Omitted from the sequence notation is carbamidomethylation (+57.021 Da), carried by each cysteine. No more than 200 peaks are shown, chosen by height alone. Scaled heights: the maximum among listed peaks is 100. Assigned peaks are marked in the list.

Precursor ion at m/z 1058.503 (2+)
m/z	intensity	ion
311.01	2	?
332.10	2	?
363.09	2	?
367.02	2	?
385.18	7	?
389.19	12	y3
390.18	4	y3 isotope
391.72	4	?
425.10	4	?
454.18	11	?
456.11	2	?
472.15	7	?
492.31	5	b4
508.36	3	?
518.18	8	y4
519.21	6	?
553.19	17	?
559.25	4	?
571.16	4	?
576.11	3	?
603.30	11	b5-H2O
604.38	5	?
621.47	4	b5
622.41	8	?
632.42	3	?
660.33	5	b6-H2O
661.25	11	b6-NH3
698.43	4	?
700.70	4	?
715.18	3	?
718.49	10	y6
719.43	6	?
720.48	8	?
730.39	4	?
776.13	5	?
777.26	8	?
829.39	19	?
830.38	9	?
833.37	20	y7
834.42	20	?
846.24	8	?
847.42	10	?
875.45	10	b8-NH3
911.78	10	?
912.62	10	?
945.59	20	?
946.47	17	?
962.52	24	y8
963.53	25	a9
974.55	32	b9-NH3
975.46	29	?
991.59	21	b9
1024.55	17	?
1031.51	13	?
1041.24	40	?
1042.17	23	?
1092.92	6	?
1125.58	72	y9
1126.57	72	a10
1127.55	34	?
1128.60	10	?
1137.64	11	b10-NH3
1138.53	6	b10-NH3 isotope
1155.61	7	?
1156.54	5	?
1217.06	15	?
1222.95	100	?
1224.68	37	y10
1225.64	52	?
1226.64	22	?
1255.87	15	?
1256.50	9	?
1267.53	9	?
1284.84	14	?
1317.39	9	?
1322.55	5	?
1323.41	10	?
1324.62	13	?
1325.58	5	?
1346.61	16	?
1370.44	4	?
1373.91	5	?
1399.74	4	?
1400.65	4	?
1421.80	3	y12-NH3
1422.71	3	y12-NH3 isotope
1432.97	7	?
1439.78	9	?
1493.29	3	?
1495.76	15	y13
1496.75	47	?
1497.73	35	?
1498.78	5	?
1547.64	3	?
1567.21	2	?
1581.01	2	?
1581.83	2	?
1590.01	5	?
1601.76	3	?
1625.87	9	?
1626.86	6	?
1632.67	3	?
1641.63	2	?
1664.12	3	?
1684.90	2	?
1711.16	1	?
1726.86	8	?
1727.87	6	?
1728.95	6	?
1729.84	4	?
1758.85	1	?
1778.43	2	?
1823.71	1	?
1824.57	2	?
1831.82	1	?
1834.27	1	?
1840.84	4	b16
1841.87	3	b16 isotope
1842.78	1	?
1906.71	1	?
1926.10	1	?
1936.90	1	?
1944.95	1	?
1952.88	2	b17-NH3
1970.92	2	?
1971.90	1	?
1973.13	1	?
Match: IYNTEGS(fo)VVYEDSLELEK [90%]
Mods: formylation on S7 | Monoisotopic mass: 2114.9896 Da | Organism: Saccharomyces cerevisiae

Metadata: This sample is of Saccharomyces cerevisiae origin. Conditions of this sample: material: Snf2-GFP affinity purification; extract: GFP nanobody pull-down, in-gel trypsin digest. Digestion enzyme: trypsin. Acquisition instrument: Orbitrap Fusion. Low-resolution MS/MS; allow 0.5 m/z on fragment masses.